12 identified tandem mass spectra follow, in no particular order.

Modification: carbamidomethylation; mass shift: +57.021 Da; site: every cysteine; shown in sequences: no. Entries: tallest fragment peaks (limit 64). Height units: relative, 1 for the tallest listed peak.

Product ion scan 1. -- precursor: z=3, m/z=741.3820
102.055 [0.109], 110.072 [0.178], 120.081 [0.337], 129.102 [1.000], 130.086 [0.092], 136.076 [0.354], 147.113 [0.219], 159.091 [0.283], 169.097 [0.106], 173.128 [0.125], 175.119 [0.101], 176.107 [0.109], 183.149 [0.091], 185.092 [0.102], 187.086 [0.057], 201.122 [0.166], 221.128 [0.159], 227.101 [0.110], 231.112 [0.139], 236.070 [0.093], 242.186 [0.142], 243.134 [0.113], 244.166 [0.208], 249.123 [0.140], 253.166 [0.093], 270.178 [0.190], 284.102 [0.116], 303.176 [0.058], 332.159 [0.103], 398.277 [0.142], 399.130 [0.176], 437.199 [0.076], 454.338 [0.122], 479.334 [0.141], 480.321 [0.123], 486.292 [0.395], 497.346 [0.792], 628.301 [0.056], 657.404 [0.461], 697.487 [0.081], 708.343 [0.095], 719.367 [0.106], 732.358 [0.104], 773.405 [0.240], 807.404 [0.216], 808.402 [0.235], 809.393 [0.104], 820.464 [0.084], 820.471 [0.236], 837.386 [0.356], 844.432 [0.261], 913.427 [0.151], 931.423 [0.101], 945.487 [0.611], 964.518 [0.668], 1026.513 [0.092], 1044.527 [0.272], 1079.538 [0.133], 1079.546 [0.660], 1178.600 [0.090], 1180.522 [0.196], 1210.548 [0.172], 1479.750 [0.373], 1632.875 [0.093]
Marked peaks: a1 (102.055) | y1-H2O (129.102) | y1-NH3 (130.086) | immonium Y (136.076) | y1 (147.113) | y2 (244.166) | y6 (657.404) | y7 (820.464) | b8-H2O (913.427) | b8 (931.423) | y9 (964.518) | b9-H2O (1026.513) | b9 (1044.527) | y10 (1079.546) | y11 (1178.600)
Assignment: ESQKLEESLVDGSYGSIRPK
How sure: good, 90%

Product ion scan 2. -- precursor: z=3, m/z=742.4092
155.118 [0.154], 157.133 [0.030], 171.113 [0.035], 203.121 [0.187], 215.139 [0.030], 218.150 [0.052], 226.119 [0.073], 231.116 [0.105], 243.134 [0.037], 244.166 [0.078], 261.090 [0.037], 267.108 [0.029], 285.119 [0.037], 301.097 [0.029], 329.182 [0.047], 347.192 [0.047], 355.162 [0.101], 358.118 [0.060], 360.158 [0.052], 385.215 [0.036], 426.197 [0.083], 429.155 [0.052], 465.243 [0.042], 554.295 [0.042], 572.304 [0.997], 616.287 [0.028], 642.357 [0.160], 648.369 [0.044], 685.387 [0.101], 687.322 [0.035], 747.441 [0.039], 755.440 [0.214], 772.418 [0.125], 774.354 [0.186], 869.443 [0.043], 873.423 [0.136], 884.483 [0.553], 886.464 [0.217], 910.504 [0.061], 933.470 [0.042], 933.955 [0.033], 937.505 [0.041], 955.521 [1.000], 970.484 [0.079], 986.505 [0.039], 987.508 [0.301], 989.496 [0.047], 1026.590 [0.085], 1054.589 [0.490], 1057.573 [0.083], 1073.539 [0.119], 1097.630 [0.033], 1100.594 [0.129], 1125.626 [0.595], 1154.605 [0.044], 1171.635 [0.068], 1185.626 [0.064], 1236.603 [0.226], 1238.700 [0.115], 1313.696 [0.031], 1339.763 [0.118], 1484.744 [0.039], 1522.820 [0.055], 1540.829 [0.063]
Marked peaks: internal AV (171.113) | internal IT (215.139) | y2 (218.150) | internal PQ (226.119) | internal IE (243.134) | y3-H2O (329.182) | y3 (347.192) | internal PQE (355.162) | b3 (385.215) | internal PQEA (426.197) | y5-H2O (554.295) | y5 (572.304) | b6 (642.357) | y6 (685.387) | b7 (755.440) | y7 (772.418) | y8-NH3 (869.443) | b8 (884.483) | y8 (886.464) | b9-H2O (937.505) | b9 (955.521) | y9-NH3 (970.484) | y9 (987.508) | a10 (1026.590) | b10 (1054.589) | a11 (1097.630) | y10 (1100.594) | b11 (1125.626) | y11-NH3 (1154.605) | y11 (1171.635) | b12 (1238.700) | b13 (1339.763) | b15-H2O (1522.820) | b15 (1540.829)
Assignment: RLDGSIIEAVAITNSIPQEAK
How sure: firm, 99%

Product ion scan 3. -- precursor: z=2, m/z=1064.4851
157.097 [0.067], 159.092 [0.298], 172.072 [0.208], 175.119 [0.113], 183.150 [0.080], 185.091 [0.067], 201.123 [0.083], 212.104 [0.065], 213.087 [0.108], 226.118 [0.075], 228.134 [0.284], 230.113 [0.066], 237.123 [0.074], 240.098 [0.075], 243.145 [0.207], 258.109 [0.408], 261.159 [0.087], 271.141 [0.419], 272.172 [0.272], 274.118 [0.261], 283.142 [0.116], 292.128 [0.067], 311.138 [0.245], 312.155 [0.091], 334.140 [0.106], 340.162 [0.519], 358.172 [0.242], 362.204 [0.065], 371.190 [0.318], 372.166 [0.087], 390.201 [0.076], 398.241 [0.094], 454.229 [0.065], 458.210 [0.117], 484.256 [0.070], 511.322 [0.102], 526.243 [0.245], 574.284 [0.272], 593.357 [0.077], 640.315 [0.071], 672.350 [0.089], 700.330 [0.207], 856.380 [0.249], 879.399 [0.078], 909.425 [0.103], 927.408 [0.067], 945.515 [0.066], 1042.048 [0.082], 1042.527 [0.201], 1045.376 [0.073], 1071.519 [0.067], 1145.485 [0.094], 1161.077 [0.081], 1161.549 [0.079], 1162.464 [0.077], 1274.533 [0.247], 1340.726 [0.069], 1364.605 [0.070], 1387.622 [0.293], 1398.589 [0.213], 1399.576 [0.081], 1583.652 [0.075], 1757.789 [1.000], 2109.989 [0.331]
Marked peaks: immonium W (159.092) | y1 (175.119) | a2 (230.113) | b2-H2O (240.098) | b2 (258.109) | b3 (371.190) | internal IPSW (484.256) | internal PSWLES (700.330) | y8 (856.380) | y16²⁺ (879.399) | y9 (927.408) | y11 (1145.485) | y12 (1274.533) | y13 (1387.622) | y16 (1757.789)
Assignment: QEIPSWLESMAYEASSGSR
How sure: good, 90%

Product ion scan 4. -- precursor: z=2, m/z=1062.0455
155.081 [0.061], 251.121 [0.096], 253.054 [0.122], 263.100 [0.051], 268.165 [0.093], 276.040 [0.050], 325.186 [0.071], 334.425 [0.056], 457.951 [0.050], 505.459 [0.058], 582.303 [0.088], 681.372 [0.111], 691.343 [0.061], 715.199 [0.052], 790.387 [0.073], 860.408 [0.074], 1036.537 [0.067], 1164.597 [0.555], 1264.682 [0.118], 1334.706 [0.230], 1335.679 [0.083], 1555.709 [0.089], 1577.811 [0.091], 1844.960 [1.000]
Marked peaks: internal PG (155.081) | a2 (251.121) | internal PGL (268.165) | internal PGLG (325.186) | internal PGLGWA (582.303) | y6 (691.343) | b8 (860.408) | y9 (1036.537) | y11 (1164.597) | y13 (1334.706) | y15 (1577.811) | y18 (1844.960)
Assignment: MFPGLGWAVGAFVVACALEK
How sure: good, 90%

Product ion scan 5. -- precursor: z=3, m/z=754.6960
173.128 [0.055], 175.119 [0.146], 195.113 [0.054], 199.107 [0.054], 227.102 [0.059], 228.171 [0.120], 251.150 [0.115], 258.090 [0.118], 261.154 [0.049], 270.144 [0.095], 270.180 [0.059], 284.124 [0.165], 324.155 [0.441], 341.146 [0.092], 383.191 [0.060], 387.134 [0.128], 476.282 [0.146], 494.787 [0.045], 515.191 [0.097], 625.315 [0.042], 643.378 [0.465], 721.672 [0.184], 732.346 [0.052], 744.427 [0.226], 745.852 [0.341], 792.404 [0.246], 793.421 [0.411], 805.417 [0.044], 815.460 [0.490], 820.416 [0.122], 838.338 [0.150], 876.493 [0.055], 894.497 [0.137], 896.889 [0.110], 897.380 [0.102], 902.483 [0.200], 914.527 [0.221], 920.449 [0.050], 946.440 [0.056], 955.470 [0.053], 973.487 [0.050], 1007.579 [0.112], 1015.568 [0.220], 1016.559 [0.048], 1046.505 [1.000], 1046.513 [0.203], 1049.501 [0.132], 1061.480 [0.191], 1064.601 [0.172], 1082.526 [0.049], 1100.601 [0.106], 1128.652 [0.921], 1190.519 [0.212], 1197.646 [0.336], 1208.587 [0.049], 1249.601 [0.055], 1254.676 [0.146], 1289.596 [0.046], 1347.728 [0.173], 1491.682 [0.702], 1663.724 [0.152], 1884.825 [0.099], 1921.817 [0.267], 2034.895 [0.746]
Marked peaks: b2 (228.171) | y6-H2O²⁺ (383.191) | y18³⁺ (721.672) | y15²⁺ (896.889) | y7 (946.440) | b9-H2O (955.470) | b9 (973.487) | y8 (1061.480) | y9 (1190.519) | y10 (1289.596) | y14 (1663.724) | y16 (1921.817) | y17 (2034.895)
Assignment: VKLEEGSETVEDYSKEYEK
How sure: good, 90%

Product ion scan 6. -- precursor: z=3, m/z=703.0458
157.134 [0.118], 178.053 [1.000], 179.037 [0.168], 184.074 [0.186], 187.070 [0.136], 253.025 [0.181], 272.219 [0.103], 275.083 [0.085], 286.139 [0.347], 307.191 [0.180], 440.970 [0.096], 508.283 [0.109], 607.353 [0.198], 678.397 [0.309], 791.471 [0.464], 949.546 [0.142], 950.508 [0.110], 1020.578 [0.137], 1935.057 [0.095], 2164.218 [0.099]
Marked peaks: b2 (187.070) | b3 (286.139) | y4 (508.283) | y5 (607.353) | y6 (678.397) | y7 (791.471) | y9 (949.546) | y10 (1020.578)
Assignment: DAVICSVSALAASALAVAVYR
How sure: good, 90%

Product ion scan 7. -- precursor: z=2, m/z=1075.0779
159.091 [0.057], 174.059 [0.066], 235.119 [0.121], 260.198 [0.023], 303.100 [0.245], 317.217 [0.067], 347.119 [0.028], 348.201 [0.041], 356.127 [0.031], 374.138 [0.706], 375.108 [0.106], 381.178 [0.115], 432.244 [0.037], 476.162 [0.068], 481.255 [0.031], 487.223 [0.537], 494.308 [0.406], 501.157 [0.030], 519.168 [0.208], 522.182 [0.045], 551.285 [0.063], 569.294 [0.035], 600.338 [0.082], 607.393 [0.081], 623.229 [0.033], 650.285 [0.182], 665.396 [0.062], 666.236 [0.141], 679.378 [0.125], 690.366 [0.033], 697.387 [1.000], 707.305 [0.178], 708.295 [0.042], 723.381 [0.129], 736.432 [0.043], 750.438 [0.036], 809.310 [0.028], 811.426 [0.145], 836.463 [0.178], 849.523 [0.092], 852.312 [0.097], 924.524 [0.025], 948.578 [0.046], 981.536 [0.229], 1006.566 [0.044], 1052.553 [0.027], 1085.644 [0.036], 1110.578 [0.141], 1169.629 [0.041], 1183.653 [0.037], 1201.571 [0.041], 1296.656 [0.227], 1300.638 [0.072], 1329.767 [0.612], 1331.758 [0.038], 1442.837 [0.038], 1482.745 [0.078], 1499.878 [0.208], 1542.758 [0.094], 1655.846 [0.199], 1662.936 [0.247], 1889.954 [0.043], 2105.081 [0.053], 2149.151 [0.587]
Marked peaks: b1 (174.059) | internal PH (235.119) | y2 (260.198) | b2 (303.100) | internal IPH (348.201) | b3-H2O (356.127) | b3 (374.138) | internal PFHV (481.255) | b4 (487.223) | y4 (494.308) | y5 (607.393) | b5 (650.285) | y11²⁺ (665.396) | b6 (707.305) | internal PFHVLE (723.381) | y6 (736.432) | y13²⁺ (750.438) | y7 (849.523) | y8 (948.578) | y9 (1085.644) | b10 (1201.571) | b11 (1300.638) | y11 (1329.767) | y12 (1442.837) | y13 (1499.878) | b13 (1542.758) | b14 (1655.846) | y14 (1662.936) | b16 (1889.954) | p (2149.151)
Assignment: (ac)-MEALYGLPFHVLEIPHLK
How sure: firm, 99%

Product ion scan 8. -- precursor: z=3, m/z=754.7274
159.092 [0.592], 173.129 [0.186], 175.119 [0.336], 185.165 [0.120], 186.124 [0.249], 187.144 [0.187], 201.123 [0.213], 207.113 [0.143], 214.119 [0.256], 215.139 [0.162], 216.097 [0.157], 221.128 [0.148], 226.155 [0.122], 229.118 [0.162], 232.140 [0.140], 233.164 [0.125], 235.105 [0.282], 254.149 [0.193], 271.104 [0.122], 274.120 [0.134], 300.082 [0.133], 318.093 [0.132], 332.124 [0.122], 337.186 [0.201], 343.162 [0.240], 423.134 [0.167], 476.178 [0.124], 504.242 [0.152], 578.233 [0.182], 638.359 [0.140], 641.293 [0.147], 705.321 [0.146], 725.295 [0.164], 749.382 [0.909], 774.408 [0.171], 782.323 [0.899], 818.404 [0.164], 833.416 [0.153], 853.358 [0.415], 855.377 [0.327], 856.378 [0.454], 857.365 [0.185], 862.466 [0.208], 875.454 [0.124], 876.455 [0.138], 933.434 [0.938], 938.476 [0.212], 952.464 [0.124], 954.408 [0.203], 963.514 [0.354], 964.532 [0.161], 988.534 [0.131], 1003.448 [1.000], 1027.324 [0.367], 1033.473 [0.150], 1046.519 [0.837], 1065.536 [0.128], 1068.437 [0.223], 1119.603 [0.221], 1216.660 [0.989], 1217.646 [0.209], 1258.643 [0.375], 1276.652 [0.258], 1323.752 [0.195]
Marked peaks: internal PGV (254.149) | internal CDLS (476.178) | b6 (705.321) | y6 (749.382) | b7 (818.404) | y7 (862.466) | b8 (933.434) | y8 (963.514) | b9 (1046.519) | y10 (1119.603) | y11 (1216.660)
Assignment: KTCDLSLDIPGVTLPDDFKK
How sure: good, 90%

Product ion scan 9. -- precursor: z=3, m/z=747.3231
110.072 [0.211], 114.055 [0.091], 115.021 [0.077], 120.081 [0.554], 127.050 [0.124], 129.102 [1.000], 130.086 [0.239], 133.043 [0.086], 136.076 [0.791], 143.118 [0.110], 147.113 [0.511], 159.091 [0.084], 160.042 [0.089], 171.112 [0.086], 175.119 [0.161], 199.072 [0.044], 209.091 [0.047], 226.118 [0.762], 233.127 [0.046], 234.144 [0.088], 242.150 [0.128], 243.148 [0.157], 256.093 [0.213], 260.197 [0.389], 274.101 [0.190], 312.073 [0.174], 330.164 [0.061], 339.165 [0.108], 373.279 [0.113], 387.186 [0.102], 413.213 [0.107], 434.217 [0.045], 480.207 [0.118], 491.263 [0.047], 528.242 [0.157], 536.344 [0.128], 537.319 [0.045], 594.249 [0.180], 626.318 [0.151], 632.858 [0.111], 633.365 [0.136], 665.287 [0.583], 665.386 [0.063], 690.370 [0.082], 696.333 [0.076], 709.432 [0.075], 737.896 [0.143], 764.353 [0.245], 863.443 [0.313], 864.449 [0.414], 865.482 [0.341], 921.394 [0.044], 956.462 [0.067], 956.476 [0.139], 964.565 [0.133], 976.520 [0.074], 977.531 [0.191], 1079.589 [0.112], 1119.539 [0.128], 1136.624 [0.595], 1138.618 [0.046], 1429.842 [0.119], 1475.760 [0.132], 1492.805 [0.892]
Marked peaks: immonium F (120.081) | immonium C(cam) (133.043) | immonium Y (136.076) | y1 (175.119) | y3 (434.217) | y4 (594.249) | y5 (665.287) | y6 (764.353)
Assignment: YAINNCISYDDFVACCVR
How sure: good, 90%

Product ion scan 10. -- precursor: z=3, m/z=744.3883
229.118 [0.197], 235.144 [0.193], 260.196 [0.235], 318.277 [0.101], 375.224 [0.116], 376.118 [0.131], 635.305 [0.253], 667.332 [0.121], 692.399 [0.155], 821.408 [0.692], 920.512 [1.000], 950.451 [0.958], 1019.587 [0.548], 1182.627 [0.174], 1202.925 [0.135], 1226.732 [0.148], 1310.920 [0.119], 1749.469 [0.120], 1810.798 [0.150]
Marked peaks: internal LD (229.118) | y2 (260.196) | y3 (375.224) | internal MED (376.118) | y5 (635.305) | b7 (692.399) | y7 (821.408) | b9 (920.512) | y8 (950.451) | b10 (1019.587) | b11 (1182.627)
Assignment: VPDPIGILDVYVESVMEDIK
How sure: good, 90%

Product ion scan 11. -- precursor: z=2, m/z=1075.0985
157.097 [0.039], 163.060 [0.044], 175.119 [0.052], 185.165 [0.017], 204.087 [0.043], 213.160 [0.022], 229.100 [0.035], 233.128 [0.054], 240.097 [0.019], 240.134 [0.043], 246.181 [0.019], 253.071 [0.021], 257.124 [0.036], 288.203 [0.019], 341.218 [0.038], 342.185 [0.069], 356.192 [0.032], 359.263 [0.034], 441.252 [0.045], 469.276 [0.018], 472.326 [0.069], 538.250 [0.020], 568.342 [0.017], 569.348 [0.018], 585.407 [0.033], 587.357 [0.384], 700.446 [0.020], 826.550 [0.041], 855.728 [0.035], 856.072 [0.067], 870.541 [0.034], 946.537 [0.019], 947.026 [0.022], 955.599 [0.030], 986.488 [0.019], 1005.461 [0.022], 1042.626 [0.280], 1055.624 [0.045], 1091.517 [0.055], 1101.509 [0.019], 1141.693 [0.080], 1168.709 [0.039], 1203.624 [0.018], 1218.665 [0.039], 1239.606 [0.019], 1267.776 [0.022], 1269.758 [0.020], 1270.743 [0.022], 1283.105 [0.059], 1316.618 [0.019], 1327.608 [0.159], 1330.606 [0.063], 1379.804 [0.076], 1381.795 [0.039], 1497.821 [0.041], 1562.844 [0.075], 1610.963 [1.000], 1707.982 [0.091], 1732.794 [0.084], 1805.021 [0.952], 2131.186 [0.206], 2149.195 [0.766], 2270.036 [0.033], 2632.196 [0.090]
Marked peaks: b2-H2O (240.134) | y2 (246.181) | internal IPM (342.185) | internal INAG (356.192) | y3 (359.263) | internal PMLV (441.252) | internal PPIDD (538.250) | y5 (587.357) | y6 (700.446) | y8 (870.541) | y18²⁺ (946.537) | y10 (1055.624) | y11 (1168.709) | y12 (1267.776) | y14 (1497.821) | b15 (1562.844) | y16 (1707.982) | y17 (1805.021) | p (2149.195)
Assignment: EKSPPIDDVINAGLIPMLVK
How sure: firm, 99%

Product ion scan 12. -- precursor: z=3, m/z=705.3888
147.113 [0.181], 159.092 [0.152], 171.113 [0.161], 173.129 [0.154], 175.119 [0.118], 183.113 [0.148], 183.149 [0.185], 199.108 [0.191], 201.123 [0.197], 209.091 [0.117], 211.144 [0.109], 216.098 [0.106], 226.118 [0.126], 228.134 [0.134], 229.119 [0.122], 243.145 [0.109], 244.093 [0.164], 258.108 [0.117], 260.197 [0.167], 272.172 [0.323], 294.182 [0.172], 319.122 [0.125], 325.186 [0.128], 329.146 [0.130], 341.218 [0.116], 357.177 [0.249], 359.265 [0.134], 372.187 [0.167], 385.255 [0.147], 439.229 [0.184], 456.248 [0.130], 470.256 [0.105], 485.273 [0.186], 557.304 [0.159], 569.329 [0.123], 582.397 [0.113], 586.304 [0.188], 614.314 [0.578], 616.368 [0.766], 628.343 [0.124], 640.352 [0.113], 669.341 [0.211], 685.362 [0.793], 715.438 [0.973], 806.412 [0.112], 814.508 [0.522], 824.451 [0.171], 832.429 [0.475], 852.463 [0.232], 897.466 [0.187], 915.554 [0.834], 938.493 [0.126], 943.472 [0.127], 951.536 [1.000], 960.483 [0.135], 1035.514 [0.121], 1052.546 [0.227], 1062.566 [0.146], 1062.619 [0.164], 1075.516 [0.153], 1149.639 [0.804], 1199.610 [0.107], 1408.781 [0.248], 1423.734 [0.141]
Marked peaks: y1 (147.113) | b2-NH3 (226.118) | internal VGA (228.134) | b2 (243.145) | internal GAE (258.108) | y2 (260.197) | internal PLN (325.186) | internal VGAE (357.177) | y3 (359.265) | b3 (372.187) | internal PLNN (439.229) | b4 (485.273) | b5 (614.314) | y6 (616.368) | y7 (715.438) | y8 (814.508) | b7 (824.451) | y9 (915.554) | b8 (938.493) | b9-NH3 (1035.514) | b9 (1052.546) | y10 (1062.619) | b10 (1199.610)
Assignment: NKELEPLNNFTVVGAEVLK
How sure: firm, 99%

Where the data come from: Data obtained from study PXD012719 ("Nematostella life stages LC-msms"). Taxon: Nematostella vectensis. The proteins were cleaved with trypsin. Mass spectrometer used: Q Exactive. These are deconvoluted peaks, so an ion of higher charge, the precursor included, can appear at its 1+ m/z.